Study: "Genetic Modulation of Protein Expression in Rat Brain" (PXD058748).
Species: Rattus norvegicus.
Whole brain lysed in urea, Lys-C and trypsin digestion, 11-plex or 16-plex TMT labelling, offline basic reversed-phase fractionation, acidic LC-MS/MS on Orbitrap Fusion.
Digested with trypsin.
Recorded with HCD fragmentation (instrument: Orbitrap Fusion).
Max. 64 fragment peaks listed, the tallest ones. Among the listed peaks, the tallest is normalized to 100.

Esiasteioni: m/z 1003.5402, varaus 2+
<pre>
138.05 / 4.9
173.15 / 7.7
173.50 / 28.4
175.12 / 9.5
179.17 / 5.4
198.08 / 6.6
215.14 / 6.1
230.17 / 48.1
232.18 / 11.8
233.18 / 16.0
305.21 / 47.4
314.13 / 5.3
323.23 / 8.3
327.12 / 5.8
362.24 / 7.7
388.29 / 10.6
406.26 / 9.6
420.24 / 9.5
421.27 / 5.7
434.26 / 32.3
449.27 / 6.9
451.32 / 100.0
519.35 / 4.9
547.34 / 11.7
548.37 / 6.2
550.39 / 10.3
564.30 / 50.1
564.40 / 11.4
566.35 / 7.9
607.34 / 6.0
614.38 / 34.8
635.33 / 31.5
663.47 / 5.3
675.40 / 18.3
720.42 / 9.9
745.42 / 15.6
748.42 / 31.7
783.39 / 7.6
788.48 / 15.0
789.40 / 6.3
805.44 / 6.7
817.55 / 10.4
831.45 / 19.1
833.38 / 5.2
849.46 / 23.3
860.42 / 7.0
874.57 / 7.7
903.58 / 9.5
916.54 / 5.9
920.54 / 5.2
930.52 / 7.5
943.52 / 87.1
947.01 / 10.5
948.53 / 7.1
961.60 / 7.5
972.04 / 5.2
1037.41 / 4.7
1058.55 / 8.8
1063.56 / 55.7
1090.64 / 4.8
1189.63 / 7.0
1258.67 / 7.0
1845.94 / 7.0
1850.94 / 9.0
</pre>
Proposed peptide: [+304.2071]-GSDALTVDPTMYK[+304.2071] (99%)
Modified residues: a TMTpro tag on the N-terminus and a TMTpro tag on K13 | Formula: C76[13C]14H146N16[15N]4O28S | Calculated mass: 2005.0687 Da | Error: -1.4 ppm | Neutral mass: 2005.066 Da | Residues whose order the peaks leave open: P9-T10
Peak annotations:
<pre>
138.05 / 4.9 unassigned
173.15 / 7.7 unassigned
173.50 / 28.4 unassigned
175.12 / 9.5 unassigned
179.17 / 5.4 unassigned
198.08 / 6.6 unassigned
215.14 / 6.1 int(LT)
230.17 / 48.1 unassigned
232.18 / 11.8 unassigned
233.18 / 16.0 unassigned
305.21 / 47.4 cleaved tag
314.13 / 5.3 int(DPT)
323.23 / 8.3 unassigned
327.12 / 5.8 unassigned
362.24 / 7.7 b1
388.29 / 10.6 unassigned
406.26 / 9.6 unassigned
420.24 / 9.5 unassigned
421.27 / 5.7 a2
434.26 / 32.3 unassigned
449.27 / 6.9 b2
451.32 / 100.0 y1
519.35 / 4.9 unassigned
547.34 / 11.7 unassigned
548.37 / 6.2 unassigned
550.39 / 10.3 unassigned
564.30 / 50.1 b3
564.40 / 11.4 unassigned
566.35 / 7.9 unassigned
607.34 / 6.0 a4
614.38 / 34.8 y2
635.33 / 31.5 b4
663.47 / 5.3 unassigned
675.40 / 18.3 unassigned
720.42 / 9.9 a5
745.42 / 15.6 y3
748.42 / 31.7 b5
783.39 / 7.6 unassigned
788.48 / 15.0 unassigned
789.40 / 6.3 unassigned
805.44 / 6.7 unassigned
817.55 / 10.4 unassigned
831.45 / 19.1 b6-H2O
833.38 / 5.2 unassigned
849.46 / 23.3 b6
860.42 / 7.0 unassigned
874.57 / 7.7 unassigned
903.58 / 9.5 unassigned
916.54 / 5.9 unassigned
920.54 / 5.2 a7
930.52 / 7.5 b7-H2O
943.52 / 87.1 y5
947.01 / 10.5 unassigned
948.53 / 7.1 b7
961.60 / 7.5 unassigned
972.04 / 5.2 unassigned
1037.41 / 4.7 unassigned
1058.55 / 8.8 y6
1063.56 / 55.7 b8
1090.64 / 4.8 unassigned
1189.63 / 7.0 unassigned
1258.67 / 7.0 y8
1845.94 / 7.0 unassigned
1850.94 / 9.0 unassigned
</pre>